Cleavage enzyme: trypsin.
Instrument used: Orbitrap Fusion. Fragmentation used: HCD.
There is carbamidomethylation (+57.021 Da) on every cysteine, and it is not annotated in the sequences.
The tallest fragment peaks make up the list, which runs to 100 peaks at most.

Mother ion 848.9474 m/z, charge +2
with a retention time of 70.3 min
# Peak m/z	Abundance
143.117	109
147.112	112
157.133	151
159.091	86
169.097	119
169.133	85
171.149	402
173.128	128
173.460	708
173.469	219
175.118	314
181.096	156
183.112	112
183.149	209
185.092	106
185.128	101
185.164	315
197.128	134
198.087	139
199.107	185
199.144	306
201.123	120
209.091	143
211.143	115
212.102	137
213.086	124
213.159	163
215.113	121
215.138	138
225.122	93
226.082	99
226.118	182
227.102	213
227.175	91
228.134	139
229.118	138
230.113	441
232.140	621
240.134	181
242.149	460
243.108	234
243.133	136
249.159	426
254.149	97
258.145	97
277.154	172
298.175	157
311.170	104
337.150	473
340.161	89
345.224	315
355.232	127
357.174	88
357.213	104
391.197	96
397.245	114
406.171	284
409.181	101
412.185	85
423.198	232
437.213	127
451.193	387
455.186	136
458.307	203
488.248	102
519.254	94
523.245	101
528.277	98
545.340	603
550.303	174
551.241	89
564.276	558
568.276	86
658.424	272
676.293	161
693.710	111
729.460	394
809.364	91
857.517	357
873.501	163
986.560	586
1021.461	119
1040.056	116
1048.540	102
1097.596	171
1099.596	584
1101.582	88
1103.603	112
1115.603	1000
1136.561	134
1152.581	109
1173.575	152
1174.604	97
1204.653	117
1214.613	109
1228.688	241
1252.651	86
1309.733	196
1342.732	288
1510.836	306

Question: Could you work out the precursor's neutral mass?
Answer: With 1.00728 as the proton mass, (m/z − 1.00728) × 2 = 1695.880 Da.

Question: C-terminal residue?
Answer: R, arginine.

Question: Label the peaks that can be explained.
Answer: 175.118: y(1); 232.140: y(2); 345.224: y(3); 458.307: y(4); 545.340: y(5); 658.424: y(6); 729.460: y(7); 857.517: y(8); 986.560: y(9); 1115.603: y(10); 1228.688: y(11); 1342.732: y(12); 227.102: b(2); 215.113: y(2)-NH3; 1097.596: y(10)-H2O; 209.091: b(2)-H2O; 337.150: b(3)-H2O; 451.193: b(4)-H2O; 564.276: b(5)-H2O; 1021.461: b(9)-H2O; 199.107: a(2); 340.161: internal PQN; 357.174: internal NLE

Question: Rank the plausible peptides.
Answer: EPQNLEEQAISLIGR, 99%

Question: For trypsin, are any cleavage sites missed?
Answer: Zero.

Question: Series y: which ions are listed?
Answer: y1, y2, y3, y4, y5, y6, y7, y8, y9, y10, y11 and y12.

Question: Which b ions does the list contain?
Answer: b2.

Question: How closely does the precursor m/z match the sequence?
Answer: m/z (calc) = 848.9469; error = +0.6 ppm.